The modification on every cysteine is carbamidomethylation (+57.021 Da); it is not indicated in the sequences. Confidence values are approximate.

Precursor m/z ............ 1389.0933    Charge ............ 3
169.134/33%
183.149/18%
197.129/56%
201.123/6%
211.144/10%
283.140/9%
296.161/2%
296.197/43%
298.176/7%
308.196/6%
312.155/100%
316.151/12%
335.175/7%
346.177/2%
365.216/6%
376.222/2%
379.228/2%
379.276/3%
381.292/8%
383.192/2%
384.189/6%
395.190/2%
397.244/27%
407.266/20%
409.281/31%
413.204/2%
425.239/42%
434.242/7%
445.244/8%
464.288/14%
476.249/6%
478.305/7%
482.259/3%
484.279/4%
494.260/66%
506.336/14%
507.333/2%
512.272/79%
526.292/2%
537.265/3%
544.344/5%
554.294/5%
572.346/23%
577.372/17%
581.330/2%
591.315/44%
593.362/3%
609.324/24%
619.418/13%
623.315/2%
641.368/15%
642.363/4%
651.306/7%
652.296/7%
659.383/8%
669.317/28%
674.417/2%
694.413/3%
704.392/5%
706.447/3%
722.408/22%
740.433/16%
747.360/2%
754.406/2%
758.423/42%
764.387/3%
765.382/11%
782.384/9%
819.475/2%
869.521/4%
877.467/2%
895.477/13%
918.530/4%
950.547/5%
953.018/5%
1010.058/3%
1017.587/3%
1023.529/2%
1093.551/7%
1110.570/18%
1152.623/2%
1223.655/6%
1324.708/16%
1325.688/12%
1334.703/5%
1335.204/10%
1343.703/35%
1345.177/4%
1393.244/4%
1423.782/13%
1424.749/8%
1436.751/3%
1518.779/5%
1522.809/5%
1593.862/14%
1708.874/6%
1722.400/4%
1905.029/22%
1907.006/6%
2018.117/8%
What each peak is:
m/z 335.175: y3
m/z 434.242: y4
m/z 758.423: y7
m/z 895.477: y8
m/z 1023.529: y9
m/z 1110.570: y10
m/z 1223.655: y11
m/z 1324.708: y12
m/z 1423.782: y13
m/z 1593.862: y15
m/z 1905.029: y18
m/z 953.018: y18++
m/z 2018.117: y19
m/z 1343.703: y26++
m/z 1393.244: y27++
m/z 1436.751: y28++
m/z 197.129: b2
m/z 312.155: b3
m/z 425.239: b4
m/z 512.272: b5
m/z 609.324: b6
m/z 722.408: b7
m/z 918.530: b9
m/z 1017.587: b10
m/z 1093.551: y10-NH3
m/z 1334.703: y26-H2O++
m/z 1335.204: y26-NH3++
m/z 494.260: b5-H2O
m/z 591.315: b6-H2O
m/z 704.392: b7-H2O
m/z 169.134: a2
m/z 397.244: a4
m/z 484.279: a5
m/z 581.330: a6
m/z 694.413: a7
m/z 183.149: internal PI-CO
m/z 201.123: internal LS
m/z 211.144: internal PI
m/z 283.140: internal PAN
m/z 296.197: internal PVV
m/z 298.176: internal LSP
m/z 308.196: internal PIP
m/z 316.151: internal DLS
m/z 376.222: internal VLY
m/z 383.192: internal PVDA
m/z 384.189: internal PANT
m/z 407.266: internal PIPV
m/z 409.281: internal IPVV
m/z 413.204: internal DLSP
m/z 482.259: internal PVDAV
m/z 506.336: internal PIPVV
m/z 554.294: internal PANTGL
m/z 572.346: internal PVVLY
m/z 619.418: internal PIPVVL
Call: (+26.02)-VADLSPIPVVLYSVPANTGLDLPVDAVVTLSQHPNIVGMK - fairly confident
PTMs: an acetaldehyde adduct on the N-terminus | Theoretical neutral mass: 4164.2545 Da | Bonds covered: 23 of 39 | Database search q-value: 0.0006 | Protein: 4-hydroxy-2-oxoglutarate aldolase, mitochondrial (HOGA1, Q86XE5) | Residues: 157-196 | Protein's organism: Homo sapiens | Order not fixed by the main ion series: V1-A2, P8-V9, L11-Y12, P15-D21, P23-D25, A26-V27, P34-I36, G38-K40

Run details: Derived from Homo sapiens. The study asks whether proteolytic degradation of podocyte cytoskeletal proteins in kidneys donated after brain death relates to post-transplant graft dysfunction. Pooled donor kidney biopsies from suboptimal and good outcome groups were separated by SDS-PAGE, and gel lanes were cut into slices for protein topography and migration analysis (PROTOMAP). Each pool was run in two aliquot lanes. Recorded for this sample: run type: fraction series; material: kidney cortex biopsy, pooled; fraction: gel slice 16. The digestion used trypsin. Measured on Q Exactive HF.